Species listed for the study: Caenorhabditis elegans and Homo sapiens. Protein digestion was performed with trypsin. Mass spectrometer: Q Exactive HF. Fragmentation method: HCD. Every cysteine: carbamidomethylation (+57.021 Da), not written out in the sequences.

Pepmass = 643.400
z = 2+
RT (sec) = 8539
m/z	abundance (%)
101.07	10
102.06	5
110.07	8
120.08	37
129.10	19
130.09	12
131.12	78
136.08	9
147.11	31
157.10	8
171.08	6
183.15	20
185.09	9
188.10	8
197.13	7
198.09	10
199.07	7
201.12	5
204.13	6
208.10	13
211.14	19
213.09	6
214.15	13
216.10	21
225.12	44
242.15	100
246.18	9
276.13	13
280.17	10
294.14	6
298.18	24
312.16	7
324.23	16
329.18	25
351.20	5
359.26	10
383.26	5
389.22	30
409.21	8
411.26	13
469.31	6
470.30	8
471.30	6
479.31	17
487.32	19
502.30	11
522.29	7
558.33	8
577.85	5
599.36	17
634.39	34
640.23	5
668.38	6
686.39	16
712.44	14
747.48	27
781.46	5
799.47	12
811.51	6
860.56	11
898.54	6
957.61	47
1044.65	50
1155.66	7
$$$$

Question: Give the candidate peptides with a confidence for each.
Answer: IQSPLLFQLVK, 99%

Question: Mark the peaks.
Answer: {"imm. Q": 101.07, "imm. F": 120.08, "y1-H2O": 129.10, "y1-NH3": 130.09, "y1": 147.11, "SP-CO internal": 157.10, "PL-CO internal": 183.15, "SP internal": 185.09, "QS-CO internal": 188.10, "QS-H2O internal": 198.09, "PL internal": 211.14, "a2": 214.15, "QS internal": 216.10, "b2-NH3": 225.12, "b2": 242.15, "y2": 246.18, "FQ internal": 276.13, "SPL-H2O internal": 280.17, "SPL internal": 298.18, "b3-NH3": 312.16, "PLL internal": 324.23, "b3": 329.18, "y3": 359.26, "LFQ internal": 389.22, "b4-NH3": 409.21, "SPLL internal": 411.26, "y4-H2O": 469.31, "y4-NH3": 470.30, "PLLF internal": 471.30, "y8^2": 479.31, "y4": 487.32, "LLFQ internal": 502.30, "b5-NH3": 522.29, "y10-H2O^2": 577.85, "PLLFQ internal": 599.36, "y5": 634.39, "PLLFQL internal": 712.44, "y6": 747.48, "b7-H2O": 781.46, "b7": 799.47, "y7": 860.56, "y8": 957.61, "y9": 1044.65}

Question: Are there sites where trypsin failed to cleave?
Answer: No.

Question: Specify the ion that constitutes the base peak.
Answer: It is b2 at m/z 242.15: the first 2 residues (IQ), charge 1+.

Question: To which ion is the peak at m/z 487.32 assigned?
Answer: The peak at m/z 487.32 belongs to y4, i.e. the last 4 residues (QLVK), charge 1+.

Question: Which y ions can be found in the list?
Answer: y1, y2, y3, y4, y5, y6, y7, y8 and y9.